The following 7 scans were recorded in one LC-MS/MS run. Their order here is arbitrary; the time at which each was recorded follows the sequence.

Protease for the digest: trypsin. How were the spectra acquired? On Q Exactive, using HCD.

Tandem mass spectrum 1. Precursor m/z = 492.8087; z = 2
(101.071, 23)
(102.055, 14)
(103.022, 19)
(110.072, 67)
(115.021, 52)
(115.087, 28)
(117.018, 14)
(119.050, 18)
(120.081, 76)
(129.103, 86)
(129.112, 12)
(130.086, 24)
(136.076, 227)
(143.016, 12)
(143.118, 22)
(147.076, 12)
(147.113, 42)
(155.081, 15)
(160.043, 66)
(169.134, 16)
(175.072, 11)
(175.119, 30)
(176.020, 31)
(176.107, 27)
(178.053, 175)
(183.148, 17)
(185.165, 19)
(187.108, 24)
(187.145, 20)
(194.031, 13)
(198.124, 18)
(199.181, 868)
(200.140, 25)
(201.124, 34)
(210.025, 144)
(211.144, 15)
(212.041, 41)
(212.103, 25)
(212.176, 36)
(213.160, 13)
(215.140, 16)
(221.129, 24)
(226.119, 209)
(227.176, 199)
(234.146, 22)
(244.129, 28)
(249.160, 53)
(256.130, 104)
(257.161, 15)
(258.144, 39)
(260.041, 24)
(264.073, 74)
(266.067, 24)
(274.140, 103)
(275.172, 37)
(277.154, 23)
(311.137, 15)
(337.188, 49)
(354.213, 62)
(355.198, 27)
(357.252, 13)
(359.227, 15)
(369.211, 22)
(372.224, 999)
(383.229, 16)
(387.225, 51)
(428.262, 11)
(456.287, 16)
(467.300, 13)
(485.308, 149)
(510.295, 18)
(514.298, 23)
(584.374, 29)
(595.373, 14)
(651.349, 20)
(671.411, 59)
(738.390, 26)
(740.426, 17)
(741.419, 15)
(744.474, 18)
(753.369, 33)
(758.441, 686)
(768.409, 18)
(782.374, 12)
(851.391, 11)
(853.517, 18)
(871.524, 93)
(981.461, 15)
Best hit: IISSVLPQK
Match probability: 99%
Interpreted peaks: 101.071 immonium Q; 129.103 y(1)-18; 130.086 y(1)-17; 147.076 SS-28 internal; 147.113 y(1); 175.072 SS internal; 183.148 LP-28 internal; 185.165 VL-28 internal; 187.108 SV internal; 198.124 PQ-28 internal; 199.181 a(2); 201.124 IS internal; 211.144 LP internal; 213.160 VL internal; 226.119 PQ internal; 227.176 b(2); 256.130 SSV-18 internal; 257.161 y(2)-18; 258.144 y(2)-17; 274.140 SSV internal; 275.172 y(2); 354.213 y(3)-18; 355.198 y(3)-17; 372.224 y(3); 383.229 b(4)-18; 387.225 ISSV internal; 467.300 y(4)-18; 485.308 y(4); 584.374 y(5); 671.411 y(6); 740.426 y(7)-18; 741.419 y(7)-17; 758.441 y(7); 853.517 y(8)-18; 871.524 y(8)
Retention time: 39.3 min

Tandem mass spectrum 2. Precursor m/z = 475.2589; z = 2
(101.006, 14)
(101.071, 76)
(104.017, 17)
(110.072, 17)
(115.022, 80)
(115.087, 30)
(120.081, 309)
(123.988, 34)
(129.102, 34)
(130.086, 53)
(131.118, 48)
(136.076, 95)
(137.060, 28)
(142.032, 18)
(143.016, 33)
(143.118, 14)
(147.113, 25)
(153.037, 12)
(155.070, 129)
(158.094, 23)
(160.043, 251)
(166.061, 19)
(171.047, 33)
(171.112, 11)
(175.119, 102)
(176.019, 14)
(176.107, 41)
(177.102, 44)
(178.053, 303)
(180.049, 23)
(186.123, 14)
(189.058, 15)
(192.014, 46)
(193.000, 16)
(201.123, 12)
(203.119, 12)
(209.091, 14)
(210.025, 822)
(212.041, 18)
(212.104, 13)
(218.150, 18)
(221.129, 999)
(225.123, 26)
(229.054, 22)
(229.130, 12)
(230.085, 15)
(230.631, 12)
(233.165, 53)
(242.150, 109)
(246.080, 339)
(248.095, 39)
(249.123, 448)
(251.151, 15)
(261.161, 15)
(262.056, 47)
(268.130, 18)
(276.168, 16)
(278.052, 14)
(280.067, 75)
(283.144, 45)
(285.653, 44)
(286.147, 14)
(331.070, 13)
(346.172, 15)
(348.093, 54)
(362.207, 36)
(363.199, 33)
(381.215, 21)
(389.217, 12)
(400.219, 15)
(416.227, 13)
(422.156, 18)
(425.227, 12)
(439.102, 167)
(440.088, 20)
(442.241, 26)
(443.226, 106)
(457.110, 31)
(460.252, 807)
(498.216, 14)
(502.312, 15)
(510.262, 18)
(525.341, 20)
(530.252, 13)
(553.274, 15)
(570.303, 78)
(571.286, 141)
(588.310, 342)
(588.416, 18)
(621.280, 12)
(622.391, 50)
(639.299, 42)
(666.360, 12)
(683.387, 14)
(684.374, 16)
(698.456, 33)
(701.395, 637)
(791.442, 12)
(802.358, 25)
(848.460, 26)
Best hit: TFIQPSTR
Match probability: 99%
Interpreted peaks: 101.071 immonium Q; 120.081 immonium F; 158.094 y(1)-17; 175.119 y(1); 221.129 a(2); 230.631 y(4)^2; 233.165 FI-28 internal; 242.150 IQ internal; 249.123 b(2); 261.161 FI internal; 276.168 y(2); 285.653 y(5)-18^2; 286.147 y(5)-17^2; 346.172 y(3)-17; 362.207 b(3); 363.199 y(3); 389.217 FIQ internal; 442.241 y(4)-18; 443.226 y(4)-17; 460.252 y(4); 571.286 y(5)-17; 588.310 y(5); 683.387 y(6)-18; 684.374 y(6)-17; 701.395 y(6); 848.460 y(7)
Retention time: 34.4 min

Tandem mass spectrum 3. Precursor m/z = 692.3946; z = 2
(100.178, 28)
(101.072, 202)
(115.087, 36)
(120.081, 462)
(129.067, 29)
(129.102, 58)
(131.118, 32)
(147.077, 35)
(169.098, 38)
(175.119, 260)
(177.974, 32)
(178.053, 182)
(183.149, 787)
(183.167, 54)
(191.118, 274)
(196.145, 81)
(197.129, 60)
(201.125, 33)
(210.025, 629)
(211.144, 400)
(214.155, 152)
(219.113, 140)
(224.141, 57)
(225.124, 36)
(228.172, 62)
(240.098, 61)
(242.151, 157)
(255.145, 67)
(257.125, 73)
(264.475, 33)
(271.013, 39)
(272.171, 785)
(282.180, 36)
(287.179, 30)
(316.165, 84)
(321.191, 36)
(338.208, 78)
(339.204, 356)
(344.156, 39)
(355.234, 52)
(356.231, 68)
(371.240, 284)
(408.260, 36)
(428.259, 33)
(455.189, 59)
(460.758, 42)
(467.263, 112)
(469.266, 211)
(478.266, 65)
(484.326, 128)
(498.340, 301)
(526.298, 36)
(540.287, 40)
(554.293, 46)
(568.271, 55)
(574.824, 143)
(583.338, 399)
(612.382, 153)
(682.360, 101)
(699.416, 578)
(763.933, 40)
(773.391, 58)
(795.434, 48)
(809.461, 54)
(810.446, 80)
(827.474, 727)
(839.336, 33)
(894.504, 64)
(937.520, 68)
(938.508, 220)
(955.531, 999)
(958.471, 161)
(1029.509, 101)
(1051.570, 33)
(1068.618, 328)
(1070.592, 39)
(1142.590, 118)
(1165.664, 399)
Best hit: FAPLQQSQIVPR
Match probability: 90%
Interpreted peaks: 101.072 immonium Q; 120.081 immonium F; 169.098 AP internal; 175.119 y(1); 183.149 PL-28 internal; 191.118 a(2); 197.129 VP internal; 211.144 PL internal; 219.113 b(2); 255.145 y(2)-17; 257.125 QQ internal; 272.171 y(2); 282.180 APL internal; 316.165 b(3); 339.204 PLQ internal; 344.156 QQS internal; 371.240 y(3); 467.263 PLQQ internal; 469.266 y(8)-18^2; 478.266 y(8)^2; 484.326 y(4); 526.298 y(9)-17^2; 540.287 b(5)-17; 554.293 PLQQS internal; 574.824 y(10)-17^2; 583.338 y(10)^2; 612.382 y(5); 699.416 y(6); 809.461 y(7)-18; 810.446 y(7)-17; 827.474 y(7); 937.520 y(8)-18; 938.508 y(8)-17; 955.531 y(8); 1068.618 y(9); 1165.664 y(10)
Likely co-fragmented peptide: QLLAGQC[Carbamidomethyl]DPIIR, charge 2, m/z 692.37; its peaks: 242.151 b(2); 355.234 b(3); 498.340 y(4); 958.471 y(8); 1029.509 y(9); 1142.590 y(10)
Retention time: 44.9 min

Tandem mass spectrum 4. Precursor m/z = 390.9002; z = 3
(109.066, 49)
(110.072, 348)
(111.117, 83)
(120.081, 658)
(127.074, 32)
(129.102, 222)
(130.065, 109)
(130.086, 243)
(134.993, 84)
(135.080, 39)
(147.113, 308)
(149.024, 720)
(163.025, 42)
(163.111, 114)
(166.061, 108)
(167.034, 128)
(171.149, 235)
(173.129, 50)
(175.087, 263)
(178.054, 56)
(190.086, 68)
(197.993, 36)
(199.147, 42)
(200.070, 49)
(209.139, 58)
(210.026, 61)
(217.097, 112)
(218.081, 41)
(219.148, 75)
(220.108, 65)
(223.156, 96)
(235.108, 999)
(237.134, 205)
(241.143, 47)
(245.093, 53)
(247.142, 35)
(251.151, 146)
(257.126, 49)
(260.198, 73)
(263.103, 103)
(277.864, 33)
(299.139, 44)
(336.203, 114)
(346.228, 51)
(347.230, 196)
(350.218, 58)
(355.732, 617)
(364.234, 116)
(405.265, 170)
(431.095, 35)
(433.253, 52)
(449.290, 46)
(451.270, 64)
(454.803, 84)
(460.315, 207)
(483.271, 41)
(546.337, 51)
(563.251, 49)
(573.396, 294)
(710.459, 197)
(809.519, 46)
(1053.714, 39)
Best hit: DFVVHLISLK
Match probability: 99%
Interpreted peaks: 110.072 immonium H; 120.081 immonium F; 129.102 y(1)-18; 130.086 y(1)-17; 147.113 y(1); 171.149 VV-28 internal; 199.147 VV internal; 209.139 VH-28 internal; 219.148 FV-28 internal; 223.156 HL-28 internal; 235.108 a(2); 237.134 VH internal; 245.093 b(2)-18; 247.142 FV internal; 251.151 HL internal; 260.198 y(2); 263.103 b(2); 336.203 VVH internal; 347.230 y(3); 350.218 VHL internal; 355.732 y(6)^2; 364.234 HLI internal; 405.265 y(7)^2; 449.290 VVHL internal; 451.270 HLIS internal; 454.803 y(8)^2; 460.315 y(4); 483.271 FVVH internal; 573.396 y(5); 710.459 y(6); 809.519 y(7)
Retention time: 53.4 min

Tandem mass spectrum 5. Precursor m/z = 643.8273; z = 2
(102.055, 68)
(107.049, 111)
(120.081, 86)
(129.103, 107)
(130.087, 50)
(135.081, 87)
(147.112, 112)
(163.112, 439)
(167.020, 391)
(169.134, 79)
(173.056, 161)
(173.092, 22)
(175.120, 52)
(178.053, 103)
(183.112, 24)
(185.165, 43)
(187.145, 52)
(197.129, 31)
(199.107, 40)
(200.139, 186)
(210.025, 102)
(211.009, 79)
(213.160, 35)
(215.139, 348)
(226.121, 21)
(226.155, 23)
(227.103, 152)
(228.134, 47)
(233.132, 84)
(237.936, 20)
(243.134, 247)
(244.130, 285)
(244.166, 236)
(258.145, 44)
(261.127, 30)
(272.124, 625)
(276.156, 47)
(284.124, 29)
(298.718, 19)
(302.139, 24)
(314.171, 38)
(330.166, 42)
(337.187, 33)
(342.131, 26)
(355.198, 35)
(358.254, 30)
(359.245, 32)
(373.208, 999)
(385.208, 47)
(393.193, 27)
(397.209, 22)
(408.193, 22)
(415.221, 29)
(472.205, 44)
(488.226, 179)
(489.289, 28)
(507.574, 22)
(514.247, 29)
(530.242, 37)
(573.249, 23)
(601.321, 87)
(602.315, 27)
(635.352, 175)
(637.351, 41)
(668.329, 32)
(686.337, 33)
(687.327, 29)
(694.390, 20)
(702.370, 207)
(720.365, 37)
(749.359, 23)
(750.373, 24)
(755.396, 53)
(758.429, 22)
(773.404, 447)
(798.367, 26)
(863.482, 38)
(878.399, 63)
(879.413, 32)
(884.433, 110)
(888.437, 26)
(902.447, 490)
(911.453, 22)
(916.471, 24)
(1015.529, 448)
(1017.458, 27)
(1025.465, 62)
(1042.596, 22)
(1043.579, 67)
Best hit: DGVIEATLDPEK
Match probability: 99%
Interpreted peaks: 102.055 immonium E; 129.103 y(1)-18; 130.087 y(1)-17; 147.112 y(1); 173.056 b(2); 173.092 AT internal; 185.165 VI-28 internal; 187.145 TL-28 internal; 197.129 TL-18 internal; 199.107 PE-28 internal; 213.160 VI internal; 215.139 TL internal; 227.103 PE internal; 243.134 IE internal; 244.130 a(3); 258.145 y(2)-18; 272.124 b(3); 276.156 y(2); 314.171 IEA internal; 330.166 TLD internal; 342.131 DPE internal; 355.198 y(3)-18; 373.208 y(3); 385.208 b(4); 415.221 IEAT internal; 514.247 b(5); 601.321 y(5); 668.329 b(7)-18; 686.337 b(7); 702.370 y(6); 755.396 y(7)-18; 773.404 y(7); 884.433 y(8)-18; 902.447 y(8); 1015.529 y(9)
Retention time: 47.9 min

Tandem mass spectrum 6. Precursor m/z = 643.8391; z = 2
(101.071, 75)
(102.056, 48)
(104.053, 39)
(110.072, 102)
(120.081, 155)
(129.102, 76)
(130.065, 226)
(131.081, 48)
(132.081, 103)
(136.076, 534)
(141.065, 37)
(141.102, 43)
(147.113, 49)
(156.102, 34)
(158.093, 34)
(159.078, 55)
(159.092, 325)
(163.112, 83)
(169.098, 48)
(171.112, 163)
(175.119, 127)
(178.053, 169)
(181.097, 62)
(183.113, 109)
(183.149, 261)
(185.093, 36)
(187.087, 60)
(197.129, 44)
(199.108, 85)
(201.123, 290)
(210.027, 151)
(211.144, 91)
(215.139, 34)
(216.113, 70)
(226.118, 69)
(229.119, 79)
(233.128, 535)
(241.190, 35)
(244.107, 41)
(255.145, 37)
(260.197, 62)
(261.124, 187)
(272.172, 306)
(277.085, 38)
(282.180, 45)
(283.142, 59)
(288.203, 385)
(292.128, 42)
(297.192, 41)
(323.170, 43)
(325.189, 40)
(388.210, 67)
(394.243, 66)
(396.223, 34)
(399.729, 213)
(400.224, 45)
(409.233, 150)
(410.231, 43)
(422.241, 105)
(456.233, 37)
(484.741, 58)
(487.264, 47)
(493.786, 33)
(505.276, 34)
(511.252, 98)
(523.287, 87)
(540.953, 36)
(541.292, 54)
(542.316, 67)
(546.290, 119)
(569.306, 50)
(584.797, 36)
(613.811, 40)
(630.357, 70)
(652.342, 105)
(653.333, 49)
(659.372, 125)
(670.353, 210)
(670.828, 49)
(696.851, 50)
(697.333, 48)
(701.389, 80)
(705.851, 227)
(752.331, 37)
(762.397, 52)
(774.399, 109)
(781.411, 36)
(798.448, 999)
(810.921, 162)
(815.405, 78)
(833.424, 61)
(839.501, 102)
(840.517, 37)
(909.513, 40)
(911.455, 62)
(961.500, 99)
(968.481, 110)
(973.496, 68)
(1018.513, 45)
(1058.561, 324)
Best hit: EVPYPANIDIR
Match probability: 99%
Interpreted peaks: 102.056 a(1); 136.076 immonium Y; 158.093 y(1)-17; 175.119 y(1); 201.123 a(2); 229.119 b(2); 283.142 PAN internal; 288.203 y(2); 396.223 PANI internal; 399.729 y(7)^2; 511.252 PANID internal; 630.357 y(5); 701.389 y(6); 781.411 y(7)-17; 798.448 y(7); 961.500 y(8); 1058.561 y(9)
Retention time: 46.8 min

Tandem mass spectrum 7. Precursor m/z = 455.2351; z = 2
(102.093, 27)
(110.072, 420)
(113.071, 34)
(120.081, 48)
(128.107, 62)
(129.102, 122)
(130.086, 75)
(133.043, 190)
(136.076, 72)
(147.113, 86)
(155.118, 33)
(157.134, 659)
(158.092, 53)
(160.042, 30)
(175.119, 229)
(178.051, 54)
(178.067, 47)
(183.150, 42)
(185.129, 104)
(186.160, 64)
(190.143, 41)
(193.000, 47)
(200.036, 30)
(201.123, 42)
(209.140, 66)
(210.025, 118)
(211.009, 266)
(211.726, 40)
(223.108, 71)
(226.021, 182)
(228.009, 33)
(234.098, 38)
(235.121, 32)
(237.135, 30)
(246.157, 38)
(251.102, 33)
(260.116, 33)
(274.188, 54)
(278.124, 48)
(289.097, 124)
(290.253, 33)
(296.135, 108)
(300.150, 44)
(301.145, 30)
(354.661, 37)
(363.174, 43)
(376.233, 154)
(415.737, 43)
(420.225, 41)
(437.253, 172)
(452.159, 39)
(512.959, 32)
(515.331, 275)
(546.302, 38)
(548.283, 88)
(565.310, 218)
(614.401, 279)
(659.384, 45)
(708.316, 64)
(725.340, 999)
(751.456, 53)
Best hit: AIC[Carbamidomethyl]QYVR
Match probability: 99%
Interpreted peaks: 133.043 immonium C(cam); 136.076 immonium Y; 157.134 a(2); 158.092 y(1)-17; 175.119 y(1); 185.129 b(2); 274.188 y(2); 289.097 C[Carbamidomethyl]Q internal; 354.661 y(5)-17^2; 363.174 y(5)^2; 420.225 y(3)-17; 437.253 y(3); 452.159 C[Carbamidomethyl]QY internal; 548.283 y(4)-17; 565.310 y(4); 708.316 y(5)-17; 725.340 y(5)
Retention time: 33.6 min